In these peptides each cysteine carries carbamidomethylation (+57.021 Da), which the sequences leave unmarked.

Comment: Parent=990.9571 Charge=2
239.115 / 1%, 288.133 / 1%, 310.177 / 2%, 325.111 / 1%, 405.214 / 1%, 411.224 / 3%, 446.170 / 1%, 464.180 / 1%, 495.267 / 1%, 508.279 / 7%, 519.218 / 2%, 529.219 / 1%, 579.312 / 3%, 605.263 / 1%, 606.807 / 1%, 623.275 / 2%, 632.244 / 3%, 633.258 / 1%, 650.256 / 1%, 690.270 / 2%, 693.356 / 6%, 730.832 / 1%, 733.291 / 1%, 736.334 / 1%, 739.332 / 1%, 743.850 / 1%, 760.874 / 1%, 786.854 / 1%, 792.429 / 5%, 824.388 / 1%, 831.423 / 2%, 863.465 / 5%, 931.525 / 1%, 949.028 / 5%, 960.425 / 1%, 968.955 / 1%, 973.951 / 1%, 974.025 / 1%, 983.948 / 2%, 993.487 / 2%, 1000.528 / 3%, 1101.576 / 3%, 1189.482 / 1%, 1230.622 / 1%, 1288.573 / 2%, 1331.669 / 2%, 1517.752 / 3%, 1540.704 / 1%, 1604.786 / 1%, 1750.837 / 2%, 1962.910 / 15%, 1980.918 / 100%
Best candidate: MTSGSWTETHAVNAPTYK - firm, 99%
Chemical formula: C86H129N23O29S
Precursor error: -2.6 ppm
Intensity explained: 73%
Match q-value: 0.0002
From protein: Receptor-type tyrosine-protein phosphatase kappa (PTPRK, Q15262)
Protein positions: 332-349
Organism: Homo sapiens
Peaks accounted for: y2+ 310.177, y3+ 411.224, b5-H2O+ 446.170, b5+ 464.180, y4+ 508.279, y5+ 579.312, y11-H2O++ 606.807, b6-H2O+ 632.244, b6+ 650.256, y6+ 693.356, b7-H2O+ 733.291, y7+ 792.429, y8+ 863.465, y9+ 1000.528, y10+ 1101.576, b11+ 1189.482, y11+ 1230.622, b12+ 1288.573, y12+ 1331.669, y13+ 1517.752, y14+ 1604.786, prec+ 1980.918

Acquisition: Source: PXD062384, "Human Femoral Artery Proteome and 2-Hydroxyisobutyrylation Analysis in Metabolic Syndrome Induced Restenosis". Material from Homo sapiens was analysed. Peptides were produced with trypsin as the protease. Measured on timsTOF Pro. Where isotope peaks gave a fragment's charge, it was converted to its singly charged m/z.